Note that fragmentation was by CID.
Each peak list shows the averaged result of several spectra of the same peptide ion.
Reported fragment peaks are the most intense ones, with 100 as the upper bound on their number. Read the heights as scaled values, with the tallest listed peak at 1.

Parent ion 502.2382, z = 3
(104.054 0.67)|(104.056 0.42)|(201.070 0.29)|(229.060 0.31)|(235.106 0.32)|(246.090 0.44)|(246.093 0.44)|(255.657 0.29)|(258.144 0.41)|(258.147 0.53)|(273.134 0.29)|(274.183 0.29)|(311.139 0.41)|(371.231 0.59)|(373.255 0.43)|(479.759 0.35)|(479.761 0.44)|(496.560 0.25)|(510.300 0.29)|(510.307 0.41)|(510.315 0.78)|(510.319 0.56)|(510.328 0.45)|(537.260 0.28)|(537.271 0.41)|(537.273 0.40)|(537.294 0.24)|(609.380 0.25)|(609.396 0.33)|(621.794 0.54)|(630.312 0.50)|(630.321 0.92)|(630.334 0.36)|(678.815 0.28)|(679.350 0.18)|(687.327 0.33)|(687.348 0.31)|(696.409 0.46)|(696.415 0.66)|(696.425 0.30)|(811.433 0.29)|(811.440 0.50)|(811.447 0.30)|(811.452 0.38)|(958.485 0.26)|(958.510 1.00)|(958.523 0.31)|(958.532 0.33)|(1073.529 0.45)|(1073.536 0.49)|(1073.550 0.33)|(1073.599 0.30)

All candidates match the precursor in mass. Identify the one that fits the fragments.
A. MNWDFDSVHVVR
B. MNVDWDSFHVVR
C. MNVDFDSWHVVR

A: MNWDFDSVHVVR. How many b and y ions match? 14 for A, 7 for B and 8 for C.

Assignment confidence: 0.99
Fragment matches: 958.51 y8, 510.32 y4, 104.05 immonium M, 696.42 y6, 621.79 y10-NH3^2, 811.44 y7, 630.31 y10^2, 1073.54 y9, 246.09 b2, 373.26 y3, 537.27 y9^2, 479.76 y8^2, 687.33 y11^2, 229.06 b2-NH3, 274.18 y2, 255.66 y4^2, 678.82 y11-NH3^2, 496.56 p-NH3^3, 609.38 y5